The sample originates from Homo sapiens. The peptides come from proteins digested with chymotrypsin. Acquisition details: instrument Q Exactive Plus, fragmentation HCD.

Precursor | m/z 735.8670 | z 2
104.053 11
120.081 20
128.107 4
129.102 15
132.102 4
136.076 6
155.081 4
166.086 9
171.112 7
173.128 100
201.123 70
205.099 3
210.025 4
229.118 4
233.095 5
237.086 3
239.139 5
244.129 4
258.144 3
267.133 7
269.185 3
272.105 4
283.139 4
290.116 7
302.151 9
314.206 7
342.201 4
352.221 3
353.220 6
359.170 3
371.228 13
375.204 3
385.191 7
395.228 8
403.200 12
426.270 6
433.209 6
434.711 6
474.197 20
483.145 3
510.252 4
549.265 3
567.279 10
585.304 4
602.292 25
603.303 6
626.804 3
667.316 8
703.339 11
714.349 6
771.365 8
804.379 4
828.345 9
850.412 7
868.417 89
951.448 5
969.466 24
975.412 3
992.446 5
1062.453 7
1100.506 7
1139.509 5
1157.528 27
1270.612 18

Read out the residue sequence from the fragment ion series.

The precursor, m/z 735.8670 with charge state 2+, has neutral mass 1469.719 Da.

Starting from water plus a proton (19.018), the y series reads from the C-terminus:
y1 166.086: +147.068 = F
y2 267.133: +101.047 = T
y3 395.228: +128.095 = K
y4 510.252: +115.024 = D
y5 567.279: +57.027 = G
y6 714.349: +147.070 = F
y7 771.365: +57.016 = G
y8 868.417: +97.052 = P
y9 969.466: +101.049 = T
y10 1100.506: +131.040 = M
y11 1157.528: +57.022 = G
y12 1270.612: +113.084 = L/I
Delta (MH+ - last y): 200.11 = a gap that fits L/I + S, or T + V (order open)

The b ions, taken from the N-terminus, build up from a proton (1.007):
b2 201.123: +200.116 = a gap that fits L/I + S, or T + V (order open)
b3 314.206: +113.083 = L/I
b4 371.228: +57.022 = G

The steps fix [gap 200.116]LGMTPGFGDKTF, where a mass stands for residues that they leave open. L is written for L/I.

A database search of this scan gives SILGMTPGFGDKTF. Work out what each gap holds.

200.116 = SI (calculated 200.116)
The peptide's calculated mass is 1469.722 Da.

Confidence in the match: almost certain
What each peak is: imm(M) 104.053, imm(F) 120.081, internal PG 155.081, y1 166.086, internal LG 171.112, a2 173.128, b2 201.123, internal GF 205.099, internal MT 233.095, internal DK 244.129, y2 267.133, internal GMT-H2O 272.105, internal GMT 290.116, internal LGM 302.151, b3 314.206, b4-H2O 353.220, internal PGFG 359.170, b4 371.228, y3 395.228, internal LGMT 403.200, y8 2+ 434.711, internal PGFGD 474.197, y4 510.252, y5-H2O 549.265, y5 567.279, b6-H2O 585.304, internal PGFGDK 602.292, y12-H2O 2+ 626.804, y6 714.349, y7 771.365, y8-H2O 850.412, y8 868.417, y9-H2O 951.448, y9 969.466, y10 1100.506, y11-H2O 1139.509, y11 1157.528, y12 1270.612